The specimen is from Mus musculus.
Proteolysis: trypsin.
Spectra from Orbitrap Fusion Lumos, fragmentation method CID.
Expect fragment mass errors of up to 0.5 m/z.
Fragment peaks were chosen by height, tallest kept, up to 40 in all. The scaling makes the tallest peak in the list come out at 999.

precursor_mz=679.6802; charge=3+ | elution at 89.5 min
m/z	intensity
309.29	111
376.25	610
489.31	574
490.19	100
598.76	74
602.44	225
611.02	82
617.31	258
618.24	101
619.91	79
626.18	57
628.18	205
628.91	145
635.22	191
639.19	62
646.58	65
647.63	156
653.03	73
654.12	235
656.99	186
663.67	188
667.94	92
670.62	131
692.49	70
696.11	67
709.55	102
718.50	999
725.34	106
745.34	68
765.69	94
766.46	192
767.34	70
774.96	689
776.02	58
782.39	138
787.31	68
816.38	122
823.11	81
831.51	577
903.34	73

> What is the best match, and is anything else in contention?
1. (+229.16)-TNGDQASC(+57.02)ENELLK(+229.16), 0.99

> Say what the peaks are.
376.25 = y1+, 489.31 = y2+, 602.44 = y3+, 617.31 = b4+, 309.29 = b4++, 745.34 = b5+, 816.38 = b6+, 903.34 = b7+, 654.12 = b10++, 718.50 = b11++, 774.96 = b12++, 831.51 = b13++, 490.19 = y2+ isotope, 618.24 = b4+ isotope

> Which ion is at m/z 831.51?
Ion: b13++. m/z: 831.51. Corresponds to the first 13 residues (TNGDQASCENELL), charge 2+.

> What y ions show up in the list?
y1, y2 and y3.

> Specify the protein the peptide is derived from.
Insulin receptor (Insr, P15208), residues 488 to 501.

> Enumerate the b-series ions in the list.
b4, b5, b6, b7, b10, b11, b12 and b13.